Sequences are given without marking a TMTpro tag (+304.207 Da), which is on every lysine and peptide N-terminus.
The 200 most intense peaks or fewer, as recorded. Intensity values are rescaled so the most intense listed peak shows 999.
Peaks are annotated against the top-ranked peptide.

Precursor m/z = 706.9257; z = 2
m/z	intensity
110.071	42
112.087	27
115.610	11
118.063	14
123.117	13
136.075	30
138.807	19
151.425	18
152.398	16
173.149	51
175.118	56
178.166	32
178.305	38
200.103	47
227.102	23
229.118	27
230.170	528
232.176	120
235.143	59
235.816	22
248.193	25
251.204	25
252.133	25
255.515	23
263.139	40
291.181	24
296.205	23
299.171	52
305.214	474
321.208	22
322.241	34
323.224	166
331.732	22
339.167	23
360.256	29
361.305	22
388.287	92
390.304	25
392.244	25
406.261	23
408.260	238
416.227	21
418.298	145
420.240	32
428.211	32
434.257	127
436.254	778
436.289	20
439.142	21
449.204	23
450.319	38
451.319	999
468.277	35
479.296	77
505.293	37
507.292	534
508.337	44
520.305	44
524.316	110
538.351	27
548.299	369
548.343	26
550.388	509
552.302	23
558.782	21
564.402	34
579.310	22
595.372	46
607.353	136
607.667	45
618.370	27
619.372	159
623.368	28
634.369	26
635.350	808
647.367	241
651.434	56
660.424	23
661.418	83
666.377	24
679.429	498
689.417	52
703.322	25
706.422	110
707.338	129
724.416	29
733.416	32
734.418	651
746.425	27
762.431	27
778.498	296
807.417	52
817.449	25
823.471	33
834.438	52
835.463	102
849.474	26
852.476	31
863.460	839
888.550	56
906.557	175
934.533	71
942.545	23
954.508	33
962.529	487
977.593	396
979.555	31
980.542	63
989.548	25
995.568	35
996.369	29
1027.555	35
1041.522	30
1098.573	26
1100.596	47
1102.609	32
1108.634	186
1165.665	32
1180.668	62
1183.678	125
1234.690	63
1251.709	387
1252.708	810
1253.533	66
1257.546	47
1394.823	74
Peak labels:
mz,ion
451.319,y1 +K
550.388,y2 +V
679.429,y3 +E
778.498,y4 +V
906.557,y5 +Q
977.593,y6 +A
436.254,b1 +M
507.292,b2 +A
635.350,b3 +Q
734.418,b4 +V
863.460,b5 +E
962.529,b6 +V
661.418,y3-H2O
888.550,y5-H2O
408.260,a1
479.296,a2
607.353,a3
706.422,a4
835.463,a5
934.533,a6
200.103,AQ internal
229.118,VE internal
299.171,AQV internal
428.211,AQVE internal
305.214,tag ion
Hits:
* MAQVEVK: firm, 99%
PTMs: only the fixed ones
Chemical formula: C50[13C]14H111N11[15N]4O17S
Theoretical neutral mass: 1411.8354 Da
Matched intensity: 57%
Bonds covered: 6 of 6
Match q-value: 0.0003
Protein match: Laminin subunit beta-1 (Lamb1, P02469)
Position in protein: 1264-1270
Precursor neutral mass: 1411.837 Da
Order not shown by the fragments: none

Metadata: Organism: Mus musculus. Conditions of this sample: strain: C57BL/6J; genotype: wild type; mixed in run: ages 6, 15, 24 and 30 months. Digest: trypsin. Mass spectrometer used: Orbitrap Fusion Lumos.